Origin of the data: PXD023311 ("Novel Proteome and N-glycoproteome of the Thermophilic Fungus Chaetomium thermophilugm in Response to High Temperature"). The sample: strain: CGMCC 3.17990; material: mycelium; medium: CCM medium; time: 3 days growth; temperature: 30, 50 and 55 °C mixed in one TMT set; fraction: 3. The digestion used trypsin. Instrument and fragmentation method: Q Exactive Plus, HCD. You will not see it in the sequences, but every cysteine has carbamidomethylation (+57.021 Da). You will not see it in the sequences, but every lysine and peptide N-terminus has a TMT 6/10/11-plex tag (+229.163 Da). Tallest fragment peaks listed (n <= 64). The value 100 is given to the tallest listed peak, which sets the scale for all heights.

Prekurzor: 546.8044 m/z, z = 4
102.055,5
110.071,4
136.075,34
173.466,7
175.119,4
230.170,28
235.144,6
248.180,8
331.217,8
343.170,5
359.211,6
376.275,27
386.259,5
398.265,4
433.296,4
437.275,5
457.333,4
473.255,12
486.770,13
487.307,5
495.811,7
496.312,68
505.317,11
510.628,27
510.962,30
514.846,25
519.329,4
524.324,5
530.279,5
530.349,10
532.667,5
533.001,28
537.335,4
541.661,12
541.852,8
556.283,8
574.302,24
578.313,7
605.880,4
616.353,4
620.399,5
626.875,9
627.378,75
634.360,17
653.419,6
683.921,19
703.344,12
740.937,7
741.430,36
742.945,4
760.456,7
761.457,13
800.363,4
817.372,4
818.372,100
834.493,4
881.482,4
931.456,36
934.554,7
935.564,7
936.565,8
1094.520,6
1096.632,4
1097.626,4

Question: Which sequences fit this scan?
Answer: ENTEDLYVKEEK
ID confidence: 0.99
Next best: -

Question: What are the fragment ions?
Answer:
  818.372 b5
  627.378 y6(2+)
  496.312 y4(2+)
  741.430 y8(2+)
  931.456 b6
  136.075 imm(Y)
  230.170 intact tag
  376.275 y1
  574.302 b3
  683.921 y7(2+)
  634.360 y3
  473.255 b2
  703.344 b4
  505.317 y2
  1094.520 b7
  359.211 b1
  487.307 y2-18
  620.399 int(YVK)
  102.055 imm(E)
  537.335 y5-17(2+)
  457.333 int(VK)
  800.363 b5-18
  616.353 y3-18

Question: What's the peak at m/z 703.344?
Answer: That's b4 at m/z 703.344, in other words the first 4 residues (ENTE), charge 1+.